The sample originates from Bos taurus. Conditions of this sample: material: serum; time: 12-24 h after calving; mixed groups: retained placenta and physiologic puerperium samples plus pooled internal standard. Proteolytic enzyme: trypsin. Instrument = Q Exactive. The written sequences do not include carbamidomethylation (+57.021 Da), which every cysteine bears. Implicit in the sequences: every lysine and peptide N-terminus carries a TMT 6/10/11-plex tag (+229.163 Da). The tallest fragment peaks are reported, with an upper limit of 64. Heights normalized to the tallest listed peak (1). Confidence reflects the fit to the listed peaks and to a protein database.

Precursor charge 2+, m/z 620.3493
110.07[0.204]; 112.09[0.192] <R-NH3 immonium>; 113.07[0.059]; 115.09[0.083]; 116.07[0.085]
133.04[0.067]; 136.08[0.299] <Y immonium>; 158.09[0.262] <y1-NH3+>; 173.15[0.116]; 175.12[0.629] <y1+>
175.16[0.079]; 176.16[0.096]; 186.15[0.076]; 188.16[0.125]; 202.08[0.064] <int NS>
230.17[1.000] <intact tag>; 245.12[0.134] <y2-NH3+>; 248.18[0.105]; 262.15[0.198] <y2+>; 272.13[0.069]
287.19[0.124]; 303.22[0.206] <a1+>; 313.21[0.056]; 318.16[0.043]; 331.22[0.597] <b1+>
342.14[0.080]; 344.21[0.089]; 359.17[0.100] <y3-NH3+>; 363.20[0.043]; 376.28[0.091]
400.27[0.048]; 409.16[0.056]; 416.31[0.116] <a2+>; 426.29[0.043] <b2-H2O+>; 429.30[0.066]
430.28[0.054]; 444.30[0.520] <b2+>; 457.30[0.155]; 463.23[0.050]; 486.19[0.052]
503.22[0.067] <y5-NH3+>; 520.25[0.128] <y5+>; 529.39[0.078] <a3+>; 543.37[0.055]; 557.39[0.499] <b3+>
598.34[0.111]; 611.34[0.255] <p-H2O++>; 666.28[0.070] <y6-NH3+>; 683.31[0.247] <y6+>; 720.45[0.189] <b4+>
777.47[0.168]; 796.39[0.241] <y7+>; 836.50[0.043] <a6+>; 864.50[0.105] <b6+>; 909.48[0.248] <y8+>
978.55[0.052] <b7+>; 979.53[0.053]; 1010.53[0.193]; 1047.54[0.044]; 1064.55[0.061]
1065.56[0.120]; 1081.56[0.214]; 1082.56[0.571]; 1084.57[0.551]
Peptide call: TIIYSGNSR, probability 80%; TIIYGSSNR, probability 5%
Different peptides fit this precursor.
Observed mass: 1238.684 Da